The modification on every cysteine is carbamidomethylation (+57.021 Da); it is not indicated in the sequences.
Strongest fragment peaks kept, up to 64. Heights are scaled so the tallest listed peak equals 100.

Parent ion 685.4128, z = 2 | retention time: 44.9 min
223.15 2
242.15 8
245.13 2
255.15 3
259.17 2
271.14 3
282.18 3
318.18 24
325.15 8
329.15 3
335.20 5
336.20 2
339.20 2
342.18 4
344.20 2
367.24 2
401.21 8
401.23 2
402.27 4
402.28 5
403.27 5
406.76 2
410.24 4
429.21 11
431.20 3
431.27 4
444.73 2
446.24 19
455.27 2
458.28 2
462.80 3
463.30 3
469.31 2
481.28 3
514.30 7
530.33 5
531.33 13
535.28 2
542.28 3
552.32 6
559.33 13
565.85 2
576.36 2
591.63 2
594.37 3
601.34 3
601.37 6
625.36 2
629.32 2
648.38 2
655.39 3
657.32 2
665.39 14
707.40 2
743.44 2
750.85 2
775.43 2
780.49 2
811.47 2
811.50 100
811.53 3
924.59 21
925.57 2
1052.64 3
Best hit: GFLQLPIAQAALK
Posterior probability: 0.99
Mods: none | Calculated mass: 1368.8129 Da | Precursor error: -1.4 ppm | Bonds covered: 6 of 12 | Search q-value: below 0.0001 | From protein: Alpha/beta hydrolase superfamily protein (CCNA_00360, A0A0H3C6M5) | Measured neutral mass: 1368.811 Da | Stretches of unproven order: G1-L3, P6-I7, A10-K13
Explained peaks: 402.27 -> y4, 530.33 -> y5 +Q, 601.37 -> y6 +A, 811.50 -> y8 +PI, 924.59 -> y9 +L, 462.80 -> y9 2+, 1052.64 -> y10 +Q, 318.18 -> b3 +GFL, 446.24 -> b4 +Q, 559.33 -> b5 +L, 429.21 -> b4-NH3, 531.33 -> a5, 242.15 -> int LQ, 271.14 -> int AQA, 282.18 -> int PIA, 342.18 -> int AQAA, 410.24 -> int PIAQ, 552.32 -> int PIAQAA, 463.30 -> y9 2+ iso1

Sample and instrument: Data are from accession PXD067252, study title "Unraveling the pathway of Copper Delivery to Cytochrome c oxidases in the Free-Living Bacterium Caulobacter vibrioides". The sample was obtained from Caulobacter vibrioides NA1000. Recorded for this sample: strain: NA1000; material: whole cells. The proteins underwent trypsin digestion. Instrument used: timsTOF Pro.